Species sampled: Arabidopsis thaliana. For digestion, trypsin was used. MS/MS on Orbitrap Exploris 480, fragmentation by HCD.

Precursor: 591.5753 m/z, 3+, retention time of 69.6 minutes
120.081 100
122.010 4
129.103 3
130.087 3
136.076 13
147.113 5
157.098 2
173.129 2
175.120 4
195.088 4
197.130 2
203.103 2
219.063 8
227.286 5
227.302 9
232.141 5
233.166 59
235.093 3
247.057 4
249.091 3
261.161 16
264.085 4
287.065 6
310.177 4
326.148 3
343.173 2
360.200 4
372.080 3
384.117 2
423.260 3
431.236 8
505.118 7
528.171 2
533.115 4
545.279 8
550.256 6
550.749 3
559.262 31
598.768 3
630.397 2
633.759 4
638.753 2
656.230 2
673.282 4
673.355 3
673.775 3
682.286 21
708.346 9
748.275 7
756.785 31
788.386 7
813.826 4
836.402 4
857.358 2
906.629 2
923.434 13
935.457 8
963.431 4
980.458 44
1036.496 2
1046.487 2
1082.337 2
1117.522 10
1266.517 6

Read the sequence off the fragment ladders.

Converting the precursor at m/z 591.5753 (3+) to neutral mass gives 1771.704 Da.

y fragments, read from the C-terminus, starting with one water and one proton (19.018):
y1 175.120: +156.102 = R
y2 232.141: +57.021 = G
y3 360.200: +128.059 = Q
y4 431.236: +71.036 = A
y5 545.279: +114.043 = N
y6 708.346: +163.067 = Y
y7 836.402: +128.056 = Q
y8 923.434: +87.032 = S
y9 980.458: +57.024 = G
y10 1117.522: +137.064 = H
y11 1266.517: +148.995 = C(+45.99)
From: last y ion; to: whole peptide (MH+); difference: 506.19 = a gap (residues unknown)

What the steps support is (506.19 Da)C(mmts)HGSQYNAQGR; they leave the rest open.

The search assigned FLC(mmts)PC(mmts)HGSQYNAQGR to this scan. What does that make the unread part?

- FLC(mmts)P: calculated 506.202, observed 506.19
Its calculated mass is 1771.705 Da, and the precursor gives 1771.704.

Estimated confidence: confident
Peak annotations: Imm-F = 120.081; Imm-Y = 136.076; y1 = 175.120; internal HG = 195.088; internal C(mmts)P-28 = 219.063; y2 = 232.141; a2 = 233.166; internal C(mmts)P = 247.057; b2 = 261.161; internal C(mmts)H = 287.065; y3-17 = 343.173; y3 = 360.200; internal PC(mmts)H = 384.117; y4 = 431.236; internal PC(mmts)HGS = 528.171; internal C(mmts)PC(mmts)H = 533.115; y5 = 545.279; y10-18^2 = 550.256; y10-17^2 = 550.749; y10^2 = 559.262; y11^2 = 633.759; internal PC(mmts)HGSQ = 656.230; y12-18^2 = 673.282; y12-17^2 = 673.775; y12^2 = 682.286; y6 = 708.346; y13-17^2 = 748.275; y13^2 = 756.785; y7 = 836.402; y8 = 923.434; y9-17 = 963.431; y9 = 980.458; y10 = 1117.522; y11 = 1266.517